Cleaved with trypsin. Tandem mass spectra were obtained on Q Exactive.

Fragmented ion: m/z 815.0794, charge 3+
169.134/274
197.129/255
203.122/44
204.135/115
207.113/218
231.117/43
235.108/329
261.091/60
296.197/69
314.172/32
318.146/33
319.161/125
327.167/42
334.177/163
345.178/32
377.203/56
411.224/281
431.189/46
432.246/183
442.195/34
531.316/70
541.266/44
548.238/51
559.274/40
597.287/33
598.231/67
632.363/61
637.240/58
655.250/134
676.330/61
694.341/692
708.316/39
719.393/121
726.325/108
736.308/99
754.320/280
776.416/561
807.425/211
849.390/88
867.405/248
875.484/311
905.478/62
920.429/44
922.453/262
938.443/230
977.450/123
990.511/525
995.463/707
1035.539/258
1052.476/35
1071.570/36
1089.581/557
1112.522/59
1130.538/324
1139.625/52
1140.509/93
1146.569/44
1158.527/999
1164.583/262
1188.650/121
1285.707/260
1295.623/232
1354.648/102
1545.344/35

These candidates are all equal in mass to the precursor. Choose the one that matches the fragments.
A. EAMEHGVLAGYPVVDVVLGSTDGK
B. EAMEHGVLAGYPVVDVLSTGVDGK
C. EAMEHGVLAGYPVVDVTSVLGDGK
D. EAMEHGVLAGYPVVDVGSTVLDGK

Answer: D
Totals of matched b and y ions: 16 for A, 16 for B, 16 for C and 20 for D.

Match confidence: very high
Annotation: y2+ = 204.135, y3+ = 319.161, y4+ = 432.246, y5+ = 531.316, y6+ = 632.363, y7+ = 719.393, y8+ = 776.416, y9+ = 875.484, y10+ = 990.511, y11+ = 1089.581, y12+ = 1188.650, y13+ = 1285.707, b5+ = 598.231, b6+ = 655.250, b7+ = 754.320, b8+ = 867.405, b9+ = 938.443, b10+ = 995.463, b11+ = 1158.527, b13+ = 1354.648, y11-H2O+ = 1071.570, b6-H2O+ = 637.240, b7-H2O+ = 736.308, b8-H2O+ = 849.390, b9-H2O+ = 920.429, b10-H2O+ = 977.450, b11-H2O+ = 1140.509, a7+ = 726.325, a11+ = 1130.538, internal-PV-CO = 169.134, internal-PV = 197.129, internal-ME = 261.091, internal-PVV = 296.197, internal-VVD = 314.172, internal-GYP = 318.146, internal-VGST = 345.178, internal-PVVD = 411.224